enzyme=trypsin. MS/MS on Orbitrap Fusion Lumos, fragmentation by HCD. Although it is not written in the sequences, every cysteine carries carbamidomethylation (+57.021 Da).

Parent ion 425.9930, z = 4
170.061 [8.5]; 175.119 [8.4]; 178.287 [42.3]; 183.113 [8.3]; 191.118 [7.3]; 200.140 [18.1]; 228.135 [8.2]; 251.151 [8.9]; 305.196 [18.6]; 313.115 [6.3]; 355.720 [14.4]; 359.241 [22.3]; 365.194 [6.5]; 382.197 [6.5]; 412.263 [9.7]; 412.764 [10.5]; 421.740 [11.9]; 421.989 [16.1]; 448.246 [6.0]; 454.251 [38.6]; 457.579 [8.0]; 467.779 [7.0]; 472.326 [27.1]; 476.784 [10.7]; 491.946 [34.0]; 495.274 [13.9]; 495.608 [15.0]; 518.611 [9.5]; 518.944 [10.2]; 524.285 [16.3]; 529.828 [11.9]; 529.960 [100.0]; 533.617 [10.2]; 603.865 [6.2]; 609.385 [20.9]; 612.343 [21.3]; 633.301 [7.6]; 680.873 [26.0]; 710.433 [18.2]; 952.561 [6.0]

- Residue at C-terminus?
  Arginine, symbol R.

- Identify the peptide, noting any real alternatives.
  LNIHGDVELTHLAIR
Estimated probability: 99%

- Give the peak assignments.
  529.960 y14 3+
454.251 y12 3+
491.946 y13 3+
472.326 y4
680.873 y12 2+
359.241 y3
612.343 y11 2+
609.385 y5
305.196 y5 2+
710.433 y6
200.140 a2
421.989 p-NH3 4+ 13C
355.720 y6 2+
421.740 p-NH3 4+
476.784 y8 2+
412.263 y7 2+
251.151 int(IH)
175.119 y1
228.135 b2
633.301 b6-NH3
467.779 y8-H2O 2+
365.194 int(NIH)
448.246 b12 3+
952.561 y8

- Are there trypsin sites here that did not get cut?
  It has none.